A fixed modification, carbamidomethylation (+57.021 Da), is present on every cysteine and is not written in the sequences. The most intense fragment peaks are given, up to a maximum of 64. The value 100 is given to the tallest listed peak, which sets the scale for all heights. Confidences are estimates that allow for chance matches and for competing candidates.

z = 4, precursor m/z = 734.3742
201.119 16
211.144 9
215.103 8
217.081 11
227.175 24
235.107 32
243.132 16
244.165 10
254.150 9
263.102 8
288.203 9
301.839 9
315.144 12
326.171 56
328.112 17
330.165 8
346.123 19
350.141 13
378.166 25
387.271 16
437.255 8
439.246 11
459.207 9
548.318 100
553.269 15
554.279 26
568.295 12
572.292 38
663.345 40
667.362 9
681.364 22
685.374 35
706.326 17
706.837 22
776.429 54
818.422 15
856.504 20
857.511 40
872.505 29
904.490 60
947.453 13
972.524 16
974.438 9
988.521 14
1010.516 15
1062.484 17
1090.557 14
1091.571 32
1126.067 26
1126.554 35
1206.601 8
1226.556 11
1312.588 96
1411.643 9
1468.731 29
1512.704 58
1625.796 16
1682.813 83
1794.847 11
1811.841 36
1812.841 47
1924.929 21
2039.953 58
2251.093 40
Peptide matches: {"LIESEIPLDIEGLTVSYDEHKNTYR": "secure, 99%"}
Modified residues: none
Theoretical neutral mass: 2933.4658 Da
Mass error: +0.6 ppm
Backbone bonds with an ion: 16 of 24
Protein match: Fatty acid synthase subunit beta (SMACR_00840, A0A8S8ZKQ6)
Position in protein: 1121-1145
Species: Sordaria macrospora
Stretches of unproven order: E3-E5, P7-L8, S16-Y17, N22-R25
Fragment assignments: 553.269: y4; 681.364: y5; 818.422: y6; 947.453: y7; 1062.484: y8; 1312.588: y10; 1411.643: y11; 706.326: y11 2+; 1512.704: y12; 1625.796: y13; 1682.813: y14; 1811.841: y15; 1924.929: y16; 2039.953: y17; 227.175: b2; 572.292: b5; 685.374: b6; 1010.516: b9; 663.345: y5-H2O; 1794.847: y15-NH3; 554.279: b5-H2O; 667.362: b6-H2O; 211.144: internal IP; 217.081: internal ES; 243.132: internal IE; 326.171: internal PLD; 328.112: internal ESE-H2O; 330.165: internal IES; 346.123: internal ESE; 459.207: internal IESE; 568.295: internal PLDIE; 1812.841: y15 13C
Probable second peptide in the scan: VDYWQLDPYIR (2+), giving 215.103: b2; 288.203: y2; 378.166: b3; 548.318: y4; 776.429: y6; 904.490: y7; 1090.557: y8

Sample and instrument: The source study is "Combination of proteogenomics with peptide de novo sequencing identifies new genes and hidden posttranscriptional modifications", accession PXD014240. Sample origin: Sordaria macrospora. Sample conditions: strain: R19027 (wild type); genotype: wild type; genome: PRJNA391581; material: mycelium; time: 7 days; medium: BMM liquid medium; method: trypsin digestion, pH 8. Proteolysis: trypsin.